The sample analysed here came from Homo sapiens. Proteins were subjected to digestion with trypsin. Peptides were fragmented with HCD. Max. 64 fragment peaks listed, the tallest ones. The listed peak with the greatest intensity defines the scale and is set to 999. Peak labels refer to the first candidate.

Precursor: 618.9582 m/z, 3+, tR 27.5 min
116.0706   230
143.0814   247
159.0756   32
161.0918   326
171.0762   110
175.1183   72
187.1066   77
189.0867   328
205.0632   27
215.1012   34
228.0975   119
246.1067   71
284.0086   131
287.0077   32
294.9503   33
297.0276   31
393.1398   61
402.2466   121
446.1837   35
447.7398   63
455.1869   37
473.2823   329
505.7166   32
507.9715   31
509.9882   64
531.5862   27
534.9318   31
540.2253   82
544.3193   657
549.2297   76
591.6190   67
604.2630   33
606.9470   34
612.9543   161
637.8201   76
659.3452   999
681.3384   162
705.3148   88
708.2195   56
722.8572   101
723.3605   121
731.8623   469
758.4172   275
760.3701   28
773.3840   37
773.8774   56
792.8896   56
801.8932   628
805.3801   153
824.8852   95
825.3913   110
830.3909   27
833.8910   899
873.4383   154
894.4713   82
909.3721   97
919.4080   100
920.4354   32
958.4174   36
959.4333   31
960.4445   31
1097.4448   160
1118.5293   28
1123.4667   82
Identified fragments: y1 +R 175.1183 | y3 +NL 402.2466 | y4 +A 473.2823 | y5 +A 544.3193 | y6 +D 659.3452 | y7 +V 758.4172 | y8 +D 873.4383 | y11 +SGT 1118.5293 | y12 2+ +R 637.8201 | y13 2+ +S 681.3384 | y14 2+ +T 731.8623 | y15 2+ +M[+15.9949] 805.3801 | y16 2+ +G 833.8910 | b2 +ST 189.0867 | b3 +G 246.1067 | b4 +M[+15.9949] 393.1398 | b11 1097.4448 | b11 2+ 549.2297 | y14-H2O 2+ 722.8572 | y14-NH3 2+ 723.3605 | y15-CH4SO 2+ 773.3840 | y16-CH4SO 2+ 801.8932 | y16-H2O 2+ 824.8852 | y16-NH3 2+ 825.3913 | b2-H2O 171.0762 | b3-H2O 228.0975 | b11-H2O 2+ 540.2253 | a2 161.0918 | parent-H2O 3+ 612.9543 | int AA 143.0814 | int TG 159.0756 | int DV-CO 187.1066 | int GM[+15.9949] 205.0632 | int DV 215.1012
Peptide matches:
- STGM[+15.9949]TSRSGTDVDAANLR [99%]
Mods: oxidation on M4
Theoretical neutral mass: 1853.8538 Da
Precursor error: -0.5 ppm
Share of listed intensity explained: 81%
From protein: Caspase-3 (CASP3, P42574)
Measured neutral mass: 1853.853 Da
Stretches of unproven order: S1-T2, S8-T10, N16-L17